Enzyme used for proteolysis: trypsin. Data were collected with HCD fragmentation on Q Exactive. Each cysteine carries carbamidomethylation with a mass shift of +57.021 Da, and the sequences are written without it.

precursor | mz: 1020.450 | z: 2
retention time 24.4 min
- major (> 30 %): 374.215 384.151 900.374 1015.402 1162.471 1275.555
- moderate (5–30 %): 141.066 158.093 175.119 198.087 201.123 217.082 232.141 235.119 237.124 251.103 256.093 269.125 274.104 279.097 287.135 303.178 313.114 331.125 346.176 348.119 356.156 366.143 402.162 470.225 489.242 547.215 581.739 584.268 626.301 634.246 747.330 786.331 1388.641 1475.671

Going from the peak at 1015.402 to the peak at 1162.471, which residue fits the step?
Between the peaks lies a gap of 147.069, matching phenylalanine (F), for which the residue mass is 147.068.

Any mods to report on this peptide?
No modification to report.

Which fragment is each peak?
175.12 (y1 +R), 232.14 (y2 +G), 303.18 (y3 +A), 374.22 (y4 +A), 489.24 (y5 +D), 626.30 (y6 +H), 786.33 (y7 +C), 900.37 (y8 +N), 1015.40 (y9 +D), 1162.47 (y10 +F), 581.74 (y10^2), 1275.56 (y11 +I), 1388.64 (y12 +L), 1475.67 (y13 +S), 287.14 (b4), 402.16 (b5 +D), 269.13 (b4-H2O), 384.15 (b5-H2O), 547.22 (b6-H2O), 634.25 (b7-H2O), 747.33 (b8-H2O), 158.09 (a3), 201.12 (int(SL)), 217.08 (int(TD)), 251.10 (int(YS)), 256.09 (int(GTD-H2O)), 274.10 (int(GTD)), 279.10 (int(DY)), 331.13 (int(GGTD))

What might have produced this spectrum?
AGGTDYSLIFDNCHDAAGR
How sure: 0.99
Also possible: none

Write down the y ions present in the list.
y1, y2, y3, y4, y5, y6, y7, y8, y9, y10, y11, y12 and y13.

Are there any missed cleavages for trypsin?
No.

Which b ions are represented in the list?
b4 and b5.

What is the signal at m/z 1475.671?
The signal at m/z 1475.671 is annotated y13: the last 13 residues (SLIFDNCHDAAGR), charge 1+.